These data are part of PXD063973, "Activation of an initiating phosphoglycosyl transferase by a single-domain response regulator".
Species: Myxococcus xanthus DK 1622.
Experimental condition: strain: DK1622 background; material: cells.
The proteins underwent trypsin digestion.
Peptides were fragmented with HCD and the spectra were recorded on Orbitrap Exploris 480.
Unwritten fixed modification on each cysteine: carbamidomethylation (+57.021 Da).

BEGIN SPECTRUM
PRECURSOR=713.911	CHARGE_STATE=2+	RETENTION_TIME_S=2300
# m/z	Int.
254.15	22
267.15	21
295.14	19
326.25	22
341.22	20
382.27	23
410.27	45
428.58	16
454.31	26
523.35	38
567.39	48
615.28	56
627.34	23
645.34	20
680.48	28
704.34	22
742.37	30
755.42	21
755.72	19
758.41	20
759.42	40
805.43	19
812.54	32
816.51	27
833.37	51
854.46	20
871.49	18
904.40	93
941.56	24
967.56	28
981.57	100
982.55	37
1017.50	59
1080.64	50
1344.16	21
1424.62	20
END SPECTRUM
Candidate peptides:
#1 ILVQLIDEGVISAG	probable, 90%
Mods: none
Chemical formula: C64H111N15O21
Cleavages seen: 6 of 13
Protein: TPR domain protein (MXAN_3017, Q1D7Z7)
Protein positions: 281-294
Protein's organism: Myxococcus xanthus
Observed mass: 1425.807 Da
Fragment assignments:
* 326.25 = b3
* 454.31 = b4
* 567.39 = b5
* 680.48 = b6
* 981.57 = b9
* 1080.64 = b10